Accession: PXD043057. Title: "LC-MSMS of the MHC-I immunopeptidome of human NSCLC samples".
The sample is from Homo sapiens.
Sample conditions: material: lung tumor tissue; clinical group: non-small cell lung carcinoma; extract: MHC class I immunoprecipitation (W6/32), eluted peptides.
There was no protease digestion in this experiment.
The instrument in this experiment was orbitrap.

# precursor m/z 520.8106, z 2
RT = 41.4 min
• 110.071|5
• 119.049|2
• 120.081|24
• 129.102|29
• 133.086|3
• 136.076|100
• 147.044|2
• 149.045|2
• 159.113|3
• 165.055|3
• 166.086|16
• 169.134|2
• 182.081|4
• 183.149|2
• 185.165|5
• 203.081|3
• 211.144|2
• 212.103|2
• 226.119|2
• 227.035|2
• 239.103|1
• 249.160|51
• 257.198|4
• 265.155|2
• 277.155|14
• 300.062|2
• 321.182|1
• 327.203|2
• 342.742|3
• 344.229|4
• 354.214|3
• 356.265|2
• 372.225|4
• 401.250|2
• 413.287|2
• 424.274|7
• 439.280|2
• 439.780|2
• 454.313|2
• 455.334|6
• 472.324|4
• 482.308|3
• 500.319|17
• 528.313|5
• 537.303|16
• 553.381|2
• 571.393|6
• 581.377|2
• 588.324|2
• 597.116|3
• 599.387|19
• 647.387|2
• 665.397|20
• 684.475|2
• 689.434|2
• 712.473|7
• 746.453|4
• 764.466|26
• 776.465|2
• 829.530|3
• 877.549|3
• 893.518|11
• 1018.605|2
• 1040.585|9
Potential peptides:
- YLVKKGSVF (99%)
Mods: none; Chemical formula: C51H81N11O12; Calculated monoisotopic mass: 1039.6066 Da; Precursor error: +0.0 ppm; Bonds covered: 7 of 8; From protein: Pleckstrin (PLEK, P08567); Taxon: Homo sapiens; Observed mass: 1039.607 Da
Labelled peaks:
mz,ion
120.081,imm F
136.076,imm Y
166.086,y1
249.160,a2
257.198,internal KK
265.155,y2
277.155,b2
356.265,internal VKK
372.225,internal KGSV
401.250,internal KKGS
413.287,internal VKKG
439.280,y8++
537.303,y5
647.387,y6-H2O
665.397,y6
689.434,b6
746.453,y7-H2O
764.466,y7
776.465,b7
877.549,y8